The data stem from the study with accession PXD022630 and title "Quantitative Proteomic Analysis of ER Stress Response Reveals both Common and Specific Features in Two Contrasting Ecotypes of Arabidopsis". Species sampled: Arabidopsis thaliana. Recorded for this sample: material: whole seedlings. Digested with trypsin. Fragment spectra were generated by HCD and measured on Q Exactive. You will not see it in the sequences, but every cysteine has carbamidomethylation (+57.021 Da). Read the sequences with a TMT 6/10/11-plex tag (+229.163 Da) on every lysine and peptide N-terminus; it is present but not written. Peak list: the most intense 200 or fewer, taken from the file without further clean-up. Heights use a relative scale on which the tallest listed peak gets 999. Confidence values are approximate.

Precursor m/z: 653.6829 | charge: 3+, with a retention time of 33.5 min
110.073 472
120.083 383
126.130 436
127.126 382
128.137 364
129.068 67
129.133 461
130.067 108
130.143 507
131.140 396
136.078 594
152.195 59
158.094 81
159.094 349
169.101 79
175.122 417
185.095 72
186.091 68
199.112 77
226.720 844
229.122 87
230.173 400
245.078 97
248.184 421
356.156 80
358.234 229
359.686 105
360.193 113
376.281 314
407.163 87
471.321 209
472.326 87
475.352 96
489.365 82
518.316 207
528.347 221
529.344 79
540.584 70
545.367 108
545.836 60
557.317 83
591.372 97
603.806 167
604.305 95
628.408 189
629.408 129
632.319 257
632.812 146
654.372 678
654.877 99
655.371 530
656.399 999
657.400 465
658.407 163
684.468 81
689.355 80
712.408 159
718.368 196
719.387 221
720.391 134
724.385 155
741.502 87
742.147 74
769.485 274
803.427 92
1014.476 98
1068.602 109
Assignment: QLGQLLDEDPALM[+15.9949]DR [99%]
Mods: oxidation on M13; Monoisotopic mass: 1957.9982 Da; Precursor error: +14.6 ppm; Bonds covered: 7 of 14; Residues the ladder does not order: L6-D9, P10-D14
Fragment annotation:
m/z 656.399: b4+
m/z 654.372: y6-CH4SO+
m/z 655.371: y6-CH4SO+ isotope
m/z 130.143: reporter ion
m/z 657.400: b4+ isotope
m/z 129.133: reporter ion
m/z 126.130: reporter ion
m/z 175.122: y1+
m/z 230.173: tag ion
m/z 131.140: reporter ion
m/z 127.126: reporter ion
m/z 128.137: reporter ion
m/z 769.485: b5+
m/z 358.234: b1+
m/z 528.347: b3+
m/z 471.321: b2+
m/z 718.368: y6+
m/z 628.408: a4+
m/z 658.407: b4+ 2nd isotope
m/z 629.408: a4+ isotope
m/z 359.686: y6++
m/z 472.326: b2+ isotope
m/z 741.502: a5+
m/z 557.317: y5-CH4SO+
m/z 158.094: y1-NH3+
m/z 529.344: b3+ isotope